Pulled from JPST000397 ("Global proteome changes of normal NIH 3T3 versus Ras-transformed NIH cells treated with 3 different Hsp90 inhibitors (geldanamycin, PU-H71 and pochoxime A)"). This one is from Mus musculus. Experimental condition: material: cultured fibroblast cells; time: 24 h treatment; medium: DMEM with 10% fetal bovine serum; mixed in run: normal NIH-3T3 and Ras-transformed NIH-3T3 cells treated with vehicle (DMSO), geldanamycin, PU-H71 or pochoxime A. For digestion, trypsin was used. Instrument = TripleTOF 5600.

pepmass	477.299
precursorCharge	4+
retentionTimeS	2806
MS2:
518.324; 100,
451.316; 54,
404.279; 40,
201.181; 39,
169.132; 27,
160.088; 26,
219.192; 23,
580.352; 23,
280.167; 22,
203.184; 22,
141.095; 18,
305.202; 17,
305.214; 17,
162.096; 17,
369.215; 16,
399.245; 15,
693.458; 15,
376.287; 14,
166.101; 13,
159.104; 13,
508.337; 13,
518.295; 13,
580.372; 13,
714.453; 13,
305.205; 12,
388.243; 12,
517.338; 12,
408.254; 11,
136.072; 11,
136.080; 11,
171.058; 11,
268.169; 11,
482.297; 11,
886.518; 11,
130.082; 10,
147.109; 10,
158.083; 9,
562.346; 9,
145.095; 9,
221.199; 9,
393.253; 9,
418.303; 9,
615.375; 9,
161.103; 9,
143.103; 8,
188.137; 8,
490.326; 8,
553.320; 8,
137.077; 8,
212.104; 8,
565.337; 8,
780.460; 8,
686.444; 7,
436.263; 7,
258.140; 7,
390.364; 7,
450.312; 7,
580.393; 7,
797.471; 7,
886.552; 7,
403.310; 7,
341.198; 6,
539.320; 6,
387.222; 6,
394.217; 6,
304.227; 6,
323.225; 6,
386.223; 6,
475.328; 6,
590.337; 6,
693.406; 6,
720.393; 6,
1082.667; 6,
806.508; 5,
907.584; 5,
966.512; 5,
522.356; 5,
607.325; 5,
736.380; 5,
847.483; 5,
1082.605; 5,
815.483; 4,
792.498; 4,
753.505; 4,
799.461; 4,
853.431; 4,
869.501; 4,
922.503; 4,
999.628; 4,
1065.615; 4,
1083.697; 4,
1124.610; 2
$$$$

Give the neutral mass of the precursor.
M = (m/z − 1.00728) × 4 = 1905.167 Da.

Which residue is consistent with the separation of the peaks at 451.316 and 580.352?
The match is glutamate (E): gap 129.036, residue mass 129.043.

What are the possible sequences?
  [iTRAQ8plex]-VNPVTALTLLEK[iTRAQ8plex] [almost certain]

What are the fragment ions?
376.287 a1, 387.222 internal TALT, 404.279 b1, 451.316 y1, 482.297 internal PVTAL, 490.326 a2, 518.324 b2, 562.346 y2-H2O, 580.352 y2, 615.375 b3, 686.444 a4, 693.458 y3, 714.453 b4, 797.471 b5-H2O, 815.483 b5, 869.501 b6-NH3, 886.518 b6, 907.584 y5, 999.628 b7, 1082.667 b8-H2O

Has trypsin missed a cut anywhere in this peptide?
The peptide contains none.

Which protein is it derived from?
Exocyst complex component 6B (Exoc6b, A6H5Z3), residues 758 to 769.

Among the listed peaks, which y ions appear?
y1, y2, y3 and y5.